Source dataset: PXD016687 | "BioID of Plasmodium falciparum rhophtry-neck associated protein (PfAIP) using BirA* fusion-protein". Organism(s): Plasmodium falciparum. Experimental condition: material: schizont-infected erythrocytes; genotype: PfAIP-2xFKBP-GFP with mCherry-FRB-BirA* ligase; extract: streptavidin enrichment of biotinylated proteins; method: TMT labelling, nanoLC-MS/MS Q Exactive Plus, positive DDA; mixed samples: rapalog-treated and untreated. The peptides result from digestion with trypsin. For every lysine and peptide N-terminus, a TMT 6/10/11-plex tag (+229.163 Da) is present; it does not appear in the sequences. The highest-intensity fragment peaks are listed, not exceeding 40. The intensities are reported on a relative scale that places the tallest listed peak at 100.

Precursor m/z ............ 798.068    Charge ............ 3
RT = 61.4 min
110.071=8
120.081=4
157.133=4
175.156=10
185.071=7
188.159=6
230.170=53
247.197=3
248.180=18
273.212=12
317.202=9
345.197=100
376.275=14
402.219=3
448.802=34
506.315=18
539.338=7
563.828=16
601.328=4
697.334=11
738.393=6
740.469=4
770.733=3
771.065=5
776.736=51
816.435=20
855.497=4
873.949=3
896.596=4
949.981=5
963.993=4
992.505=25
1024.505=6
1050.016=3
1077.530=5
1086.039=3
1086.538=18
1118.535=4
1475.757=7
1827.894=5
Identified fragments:
- 376.28: y1
- 539.34: y2
- 896.60: y3
- 448.80: y3++
- 506.32: y4++
- 563.83: y5++
- 738.39: y8++
- 816.44: y10++
- 873.95: y11++
- 1024.51: y14++
- 345.20: b1
- 402.22: b2
- 992.51: y14-CH4SO++
- 697.33: b5-CH4SO
- 317.20: a1
- 776.74: precursor-CH4SO+++
- 120.08: imm. F
- 230.17: tag ion
Best candidate: N(deam)GPM(ox)DGVSFDDDKYK 99%
PTMs: deamidation on N1 and oxidation on M4; Theoretical neutral mass: 2391.1873 Da; Bonds covered: 10 of 14; Observed mass: 2391.182 Da; Residues the ladder does not order: P3-M4, G6-V7, S8-D10